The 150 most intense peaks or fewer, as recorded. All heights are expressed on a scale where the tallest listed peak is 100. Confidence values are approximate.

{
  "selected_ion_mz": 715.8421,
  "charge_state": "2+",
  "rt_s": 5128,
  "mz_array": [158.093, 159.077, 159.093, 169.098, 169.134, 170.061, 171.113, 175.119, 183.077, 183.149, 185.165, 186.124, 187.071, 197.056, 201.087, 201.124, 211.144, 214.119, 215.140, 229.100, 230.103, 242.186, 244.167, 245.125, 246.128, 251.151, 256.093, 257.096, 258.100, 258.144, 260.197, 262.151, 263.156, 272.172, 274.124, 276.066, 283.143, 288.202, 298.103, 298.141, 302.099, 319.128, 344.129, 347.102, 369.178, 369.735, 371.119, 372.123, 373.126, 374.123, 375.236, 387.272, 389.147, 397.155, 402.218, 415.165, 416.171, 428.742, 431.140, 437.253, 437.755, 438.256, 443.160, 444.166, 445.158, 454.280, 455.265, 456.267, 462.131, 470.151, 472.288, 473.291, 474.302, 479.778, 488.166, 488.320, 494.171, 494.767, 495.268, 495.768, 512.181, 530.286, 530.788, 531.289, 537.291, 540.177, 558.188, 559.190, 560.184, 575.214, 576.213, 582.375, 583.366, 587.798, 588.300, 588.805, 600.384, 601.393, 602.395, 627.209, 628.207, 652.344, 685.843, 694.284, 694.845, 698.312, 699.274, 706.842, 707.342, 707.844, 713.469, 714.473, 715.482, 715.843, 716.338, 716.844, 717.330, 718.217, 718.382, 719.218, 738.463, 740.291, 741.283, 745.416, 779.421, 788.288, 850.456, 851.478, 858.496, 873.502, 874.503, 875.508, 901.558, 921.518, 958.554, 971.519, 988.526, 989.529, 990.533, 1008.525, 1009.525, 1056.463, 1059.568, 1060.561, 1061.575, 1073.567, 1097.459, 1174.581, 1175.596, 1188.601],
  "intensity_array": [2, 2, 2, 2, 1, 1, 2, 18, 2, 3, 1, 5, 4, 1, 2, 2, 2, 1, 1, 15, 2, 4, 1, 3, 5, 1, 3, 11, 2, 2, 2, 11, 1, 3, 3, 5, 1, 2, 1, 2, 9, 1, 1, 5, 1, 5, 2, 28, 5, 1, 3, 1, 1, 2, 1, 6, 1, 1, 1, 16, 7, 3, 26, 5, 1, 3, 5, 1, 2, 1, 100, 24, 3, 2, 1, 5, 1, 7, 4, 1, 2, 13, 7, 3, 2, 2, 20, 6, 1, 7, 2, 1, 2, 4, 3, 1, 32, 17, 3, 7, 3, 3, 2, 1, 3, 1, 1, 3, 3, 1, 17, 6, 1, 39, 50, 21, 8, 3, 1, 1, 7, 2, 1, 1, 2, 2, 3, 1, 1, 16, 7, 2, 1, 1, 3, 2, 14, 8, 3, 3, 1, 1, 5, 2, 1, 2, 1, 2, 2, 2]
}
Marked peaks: 175.119 = y1 +R, 262.151 = y2 +S, 375.236 = y3 +I, 472.288 = y4 +P, 600.384 = y5 +K, 713.469 = y6 +L, 873.502 = y7 +C(+57.02), 437.253 = y7²⁺, 988.526 = y8 +D, 494.767 = y8²⁺, 1059.568 = y9 +A, 530.286 = y9²⁺, 1174.581 = y10 +D, 587.798 = y10²⁺, 257.096 = b2 +C(+39.99)L, 372.123 = b3 +D, 443.160 = b4 +A, 558.188 = b5 +D, 718.217 = b6 +C(+57.02), 158.093 = y1-NH3, 245.125 = y2-NH3, 454.280 = y4-H2O, 455.265 = y4-NH3, 582.375 = y5-H2O, 428.742 = y7-NH3²⁺, 540.177 = b5-H2O, 229.100 = a2, 344.129 = a3, 415.165 = a4, 706.842 = precursor-H2O²⁺, 715.843 = precursor²⁺, 159.077 = int. DA-CO, 183.149 = int. PI-CO, 187.071 = int. DA, 201.124 = int. IS, 211.144 = int. PI, 242.186 = int. LK, 246.128 = int. C(+57.02)L-CO, 274.124 = int. C(+57.02)L, 276.066 = int. DC(+57.02), 302.099 = int. DAD, 347.102 = int. ADC(+57.02), 389.147 = int. DC(+57.02)L, 402.218 = int. C(+57.02)LK, 462.131 = int. DADC(+57.02), 230.103 = a2 M+1, 258.100 = b2 M+1, 263.156 = y2 M+1, 373.126 = b3 M+1, 416.171 = a4 M+1, 437.755 = y7²⁺ M+1, 438.256 = y7²⁺ M+2, 444.166 = b4 M+1, 456.267 = y4-NH3 M+1, 473.291 = y4 M+1, 495.268 = y8²⁺ M+1, 495.768 = y8²⁺ M+2, 530.788 = y9²⁺ M+1, 531.289 = y9²⁺ M+2, 559.190 = b5 M+1, 588.300 = y10²⁺ M+1, 588.805 = y10²⁺ M+2, 707.342 = precursor-H2O²⁺ M+1, 707.844 = precursor-H2O²⁺ M+2, 714.473 = y6 M+1, 715.482 = y6 M+2, 719.218 = b6 M+1, 874.503 = y7 M+1, 875.508 = y7 M+2, 989.529 = y8 M+1, 990.533 = y8 M+2
First choice: C(+39.99)LDADC(+57.02)LKPISR
Estimated probability: 75%

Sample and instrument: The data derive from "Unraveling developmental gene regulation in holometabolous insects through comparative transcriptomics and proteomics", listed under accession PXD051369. Source organism: Bombyx mori. Sample details: material: whole animal; time: egg, freshly laid (white); stage: egg. Proteins were digested with trypsin. Spectra were acquired by HCD fragmentation; the instrument was Orbitrap Exploris 480.